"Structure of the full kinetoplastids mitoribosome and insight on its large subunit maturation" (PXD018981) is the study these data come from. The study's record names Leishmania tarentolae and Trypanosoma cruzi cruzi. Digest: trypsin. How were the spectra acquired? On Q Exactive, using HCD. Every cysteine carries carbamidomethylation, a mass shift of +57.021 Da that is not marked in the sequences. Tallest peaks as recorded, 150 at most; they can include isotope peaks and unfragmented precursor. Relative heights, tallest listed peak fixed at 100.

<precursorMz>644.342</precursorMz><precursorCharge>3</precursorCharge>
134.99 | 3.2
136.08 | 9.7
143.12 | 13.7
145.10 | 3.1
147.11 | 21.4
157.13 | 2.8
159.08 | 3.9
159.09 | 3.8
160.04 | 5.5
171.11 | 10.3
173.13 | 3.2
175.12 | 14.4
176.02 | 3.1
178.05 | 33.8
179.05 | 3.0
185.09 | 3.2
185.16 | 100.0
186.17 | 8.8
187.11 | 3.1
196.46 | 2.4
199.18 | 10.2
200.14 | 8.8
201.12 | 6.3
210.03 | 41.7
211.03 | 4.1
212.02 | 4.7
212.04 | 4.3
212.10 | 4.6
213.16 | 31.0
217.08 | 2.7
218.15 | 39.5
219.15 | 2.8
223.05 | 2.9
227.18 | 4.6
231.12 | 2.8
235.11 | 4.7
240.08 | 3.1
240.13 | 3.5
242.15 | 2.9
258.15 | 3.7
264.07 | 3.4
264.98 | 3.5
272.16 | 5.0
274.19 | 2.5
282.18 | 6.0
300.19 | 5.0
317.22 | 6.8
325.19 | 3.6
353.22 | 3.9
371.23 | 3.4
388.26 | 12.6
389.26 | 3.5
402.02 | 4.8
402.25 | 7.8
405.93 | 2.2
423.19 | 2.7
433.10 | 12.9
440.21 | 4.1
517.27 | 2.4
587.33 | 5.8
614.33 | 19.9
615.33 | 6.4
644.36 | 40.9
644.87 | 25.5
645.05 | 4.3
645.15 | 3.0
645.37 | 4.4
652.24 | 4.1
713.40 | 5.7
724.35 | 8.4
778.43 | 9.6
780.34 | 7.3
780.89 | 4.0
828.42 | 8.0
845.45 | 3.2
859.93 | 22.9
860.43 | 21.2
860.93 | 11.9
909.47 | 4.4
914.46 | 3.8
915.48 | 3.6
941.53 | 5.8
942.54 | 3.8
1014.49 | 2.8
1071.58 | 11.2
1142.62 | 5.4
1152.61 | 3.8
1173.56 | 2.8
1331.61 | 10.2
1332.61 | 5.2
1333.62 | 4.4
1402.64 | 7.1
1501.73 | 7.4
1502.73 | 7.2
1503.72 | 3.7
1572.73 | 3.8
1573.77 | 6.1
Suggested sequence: IVSALSENREESIDAVAK, 99%
Elemental formula: C81H139N23O31
Calculated monoisotopic mass: 1930.0007 Da
Share of listed intensity explained: 41%
Cleavages seen: 9 of 17
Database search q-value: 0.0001
Protein: G domain-containing protein (LtaPh_2504800, A0A640KJA2)
Position in protein: 22-39
Residues the ladder does not order: S6-D14
Peaks accounted for: 185.16 is a2, 218.15 is y2, 213.16 is b2, 859.93 is y16++, 147.11 is y1, 860.43 is y16++ isotope, 388.26 is y4, 860.93 is y16++ 2nd isotope, 186.17 is a2 isotope, 200.14 is y2-H2O, 724.35 is y13++, 317.22 is y3, 201.12 is y2-NH3, 282.18 is b3-H2O, 272.16 is SAL internal, 300.19 is b3, 909.47 is y17++, 780.89 is y14++, 353.22 is b4-H2O, 258.15 is VSA internal, 240.13 is VSA-H2O internal, 389.26 is y4 isotope, 371.23 is b4, 242.15 is AVA internal, 219.15 is y2 isotope